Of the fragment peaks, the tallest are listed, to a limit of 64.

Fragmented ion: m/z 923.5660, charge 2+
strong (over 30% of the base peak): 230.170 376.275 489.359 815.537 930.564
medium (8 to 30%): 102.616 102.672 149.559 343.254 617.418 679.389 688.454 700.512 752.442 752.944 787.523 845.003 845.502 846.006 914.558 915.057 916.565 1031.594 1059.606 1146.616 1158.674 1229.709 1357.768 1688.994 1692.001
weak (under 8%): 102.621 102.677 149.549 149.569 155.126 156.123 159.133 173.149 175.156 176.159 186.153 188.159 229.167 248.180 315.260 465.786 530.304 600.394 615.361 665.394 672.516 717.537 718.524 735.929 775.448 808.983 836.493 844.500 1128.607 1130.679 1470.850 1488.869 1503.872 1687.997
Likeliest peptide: [TMT6plex]-LK[TMT6plex]DDEVAQLK[TMT6plex] (prob. 99%)
Modifications: a TMT 6/10/11-plex tag on the N-terminus, a TMT 6/10/11-plex tag on K2 and a TMT 6/10/11-plex tag on K10
Elemental formula: C74[13C]12H147N16[15N]3O24
Calculated mass: 1845.1180 Da
Precursor mass error: -0.3 ppm
Bond coverage: 9 of 9
Precursor neutral mass: 1845.117 Da
Order not shown by the fragments: none
Assignments:
230.170	intact tag
315.260	a1
343.254	b1
376.275	y1
489.359	y2
530.304	b5^2
600.394	y3-NH3
615.361	b7^2
617.418	y3
672.516	a2
679.389	b8^2
688.454	y4
700.512	b2
735.929	b9^2
752.442	y9^2
752.944	y9^2 iso1
787.523	y5
815.537	b3
914.558	prec-H2O^2
915.057	prec-NH3^2
916.565	y6
930.564	b4
1031.594	y7
1059.606	b5
1128.607	y8-H2O
1130.679	a6
1146.616	y8
1158.674	b6
1229.709	b7
1357.768	b8
1470.850	b9
1503.872	y9

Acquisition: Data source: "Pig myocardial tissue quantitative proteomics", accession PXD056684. Sample from Sus scrofa domesticus. Experimental condition: strain: Large White; material: myocardial tissue. Proteolysis was carried out with trypsin. Instrument and fragmentation method: Orbitrap Fusion, HCD.